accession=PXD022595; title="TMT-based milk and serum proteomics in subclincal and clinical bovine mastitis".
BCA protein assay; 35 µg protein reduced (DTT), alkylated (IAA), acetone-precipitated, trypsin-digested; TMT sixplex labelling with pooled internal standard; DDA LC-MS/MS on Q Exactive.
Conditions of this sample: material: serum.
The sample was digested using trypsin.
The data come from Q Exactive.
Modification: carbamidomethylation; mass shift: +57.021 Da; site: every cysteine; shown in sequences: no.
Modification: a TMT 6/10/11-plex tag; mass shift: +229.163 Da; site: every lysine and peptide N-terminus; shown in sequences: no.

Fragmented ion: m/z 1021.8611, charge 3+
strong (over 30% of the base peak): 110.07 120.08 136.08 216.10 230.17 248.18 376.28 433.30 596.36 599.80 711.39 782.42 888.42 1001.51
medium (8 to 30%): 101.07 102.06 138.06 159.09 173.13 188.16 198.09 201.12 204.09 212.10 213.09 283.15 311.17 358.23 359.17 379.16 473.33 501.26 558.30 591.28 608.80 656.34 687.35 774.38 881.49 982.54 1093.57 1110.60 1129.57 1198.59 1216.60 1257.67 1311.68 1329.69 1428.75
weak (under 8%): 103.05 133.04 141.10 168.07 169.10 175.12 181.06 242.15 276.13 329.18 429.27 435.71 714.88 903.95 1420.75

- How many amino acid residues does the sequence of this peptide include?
  23 residues.

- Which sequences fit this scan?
  QAEESNLQSLVSQYFQTVADYGK
Confidence: 0.99
Other contenders: none

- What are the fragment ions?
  [(101.07, "imm Q"), (102.06, "imm E"), (120.08, "imm F"), (136.08, "imm Y"), (173.13, "int. SL-28"), (198.09, "int. QS-18"), (201.12, "int. SL"), (216.10, "int. QS"), (230.17, "cleaved tag"), (242.15, "int. LQ"), (276.13, "int. FQ"), (311.17, "int. LQS-18"), (329.18, "int. LQS"), (358.23, "b1"), (376.28, "y1"), (379.16, "int. SQY"), (429.27, "b2"), (433.30, "y2"), (558.30, "b3"), (596.36, "y3"), (687.35, "b4"), (711.39, "y4"), (774.38, "b5"), (782.42, "y5"), (881.49, "y6"), (888.42, "b6"), (982.54, "y7"), (1001.51, "b7"), (1093.57, "y8-17"), (1110.60, "y8"), (1129.57, "b8"), (1198.59, "b9-18"), (1216.60, "b9"), (1257.67, "y9"), (1311.68, "b10-18"), (1329.69, "b10"), (1420.75, "y10"), (1428.75, "b11")]